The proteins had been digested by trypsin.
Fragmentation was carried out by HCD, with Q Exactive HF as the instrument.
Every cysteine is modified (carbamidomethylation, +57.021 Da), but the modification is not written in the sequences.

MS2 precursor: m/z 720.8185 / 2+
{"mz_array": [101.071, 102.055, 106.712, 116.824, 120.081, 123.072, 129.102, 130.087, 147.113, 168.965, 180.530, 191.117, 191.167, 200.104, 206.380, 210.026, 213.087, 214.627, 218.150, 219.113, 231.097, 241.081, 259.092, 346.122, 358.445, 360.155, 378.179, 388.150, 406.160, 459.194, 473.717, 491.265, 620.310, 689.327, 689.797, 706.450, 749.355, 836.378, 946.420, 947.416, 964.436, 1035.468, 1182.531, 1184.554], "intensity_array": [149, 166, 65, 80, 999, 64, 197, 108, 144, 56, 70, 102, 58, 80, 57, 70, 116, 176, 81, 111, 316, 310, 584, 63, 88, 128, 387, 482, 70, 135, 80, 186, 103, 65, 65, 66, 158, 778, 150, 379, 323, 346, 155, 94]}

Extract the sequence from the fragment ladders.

The precursor's neutral mass is 1439.622 Da, given m/z 720.8185 and charge 2+.

y series read C-terminus first; origin at water plus a proton (19.018):
y1 147.113: +128.095 = K
y2 218.150: +71.037 = A
y3 378.179: +160.029 = C(+57.02)
y4 491.265: +113.086 = L/I
y5 620.310: +129.045 = E
y6 749.355: +129.045 = E
y7 836.378: +87.023 = S
y8 964.436: +128.058 = Q
y9 1035.468: +71.032 = A
y10 1182.531: +147.063 = F
From the final y ion to the full peptide (MH+): 258.10 = maybe E + E

Reading from the N-terminal end, the b series starts at a proton (1.007):
b2 259.092: +258.085 = maybe E + E
b3 406.160: +147.068 = F

Reading, N- to C-terminus: (258.085 Da)FAQSEELCAK (unresolved stretches are given as masses). Any L could be I.

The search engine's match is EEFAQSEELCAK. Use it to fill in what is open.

EE accounts for the 258.085 gap (calc. 258.085).
Whole peptide: calculated 1439.624 Da, measured 1439.622.

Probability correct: 99%
Peaks accounted for: 101.071 (imm. Q); 102.055 (a_1); 120.081 (imm. F); 129.102 (y_1-18); 130.087 (y_1-17); 147.113 (y_1); 191.117 (FA-28 internal); 200.104 (AQ internal); 218.150 (y_2); 219.113 (FA internal); 231.097 (a_2); 241.081 (b_2-18); 259.092 (b_2); 346.122 (SEE internal); 378.179 (y_3); 388.150 (b_3-18); 406.160 (b_3); 459.194 (b_4-18); 473.717 (y_8-18^2); 491.265 (y_4); 620.310 (y_5); 749.355 (y_6); 836.378 (y_7); 946.420 (y_8-18); 947.416 (y_8-17); 964.436 (y_8); 1035.468 (y_9); 1182.531 (y_10)